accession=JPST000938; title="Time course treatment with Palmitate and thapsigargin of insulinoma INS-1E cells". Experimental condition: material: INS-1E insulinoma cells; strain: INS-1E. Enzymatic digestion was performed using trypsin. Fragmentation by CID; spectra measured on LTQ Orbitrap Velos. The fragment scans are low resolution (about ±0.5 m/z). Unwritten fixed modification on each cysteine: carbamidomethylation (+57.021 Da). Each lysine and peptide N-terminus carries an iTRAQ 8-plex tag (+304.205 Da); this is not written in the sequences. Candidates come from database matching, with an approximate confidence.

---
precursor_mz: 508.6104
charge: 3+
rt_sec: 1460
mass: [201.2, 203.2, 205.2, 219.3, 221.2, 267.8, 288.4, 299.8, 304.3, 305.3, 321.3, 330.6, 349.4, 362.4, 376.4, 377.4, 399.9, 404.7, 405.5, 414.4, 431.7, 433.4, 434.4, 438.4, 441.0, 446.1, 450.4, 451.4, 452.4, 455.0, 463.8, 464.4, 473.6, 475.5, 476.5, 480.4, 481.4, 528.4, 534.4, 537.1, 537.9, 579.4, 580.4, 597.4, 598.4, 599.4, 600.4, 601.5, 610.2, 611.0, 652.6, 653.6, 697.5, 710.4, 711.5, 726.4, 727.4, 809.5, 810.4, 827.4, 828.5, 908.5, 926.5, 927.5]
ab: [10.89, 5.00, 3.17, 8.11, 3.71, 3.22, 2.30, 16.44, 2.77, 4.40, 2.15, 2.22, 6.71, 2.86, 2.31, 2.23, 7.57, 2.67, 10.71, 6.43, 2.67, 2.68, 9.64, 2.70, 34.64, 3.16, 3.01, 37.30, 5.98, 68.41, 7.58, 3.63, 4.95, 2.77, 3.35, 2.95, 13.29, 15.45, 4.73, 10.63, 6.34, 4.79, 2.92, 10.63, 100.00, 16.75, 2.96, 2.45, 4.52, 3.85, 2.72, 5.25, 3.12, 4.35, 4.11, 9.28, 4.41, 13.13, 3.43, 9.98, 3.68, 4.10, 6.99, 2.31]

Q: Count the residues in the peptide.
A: It has 7 residues.

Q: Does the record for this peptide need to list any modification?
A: The answer is yes: oxidation on M6.

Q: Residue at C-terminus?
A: That is lysine (K).

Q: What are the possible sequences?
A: EYETVM[Oxidation]K (confidence 0.99)

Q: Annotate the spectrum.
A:
y(1)	451.4
y(2)	598.4
y(2)++	299.8
y(3)	697.5
y(4)++	399.9
b(2)	597.4
b(3)	726.4
b(4)	827.4
b(5)	926.5
b(4)-H2O	809.5
b(4)-H2O++	405.5
b(5)-H2O	908.5
b(5)-H2O++	455.0
b(6)-H2O++	528.4
b(1) or y(1)-NH3	434.4
b(6)++ or y(6)-H2O++	537.1
y(1) iso1	452.4
y(2) iso1	599.4
b(3) iso1	727.4
b(4)-H2O iso1	810.4
b(4) iso1	828.5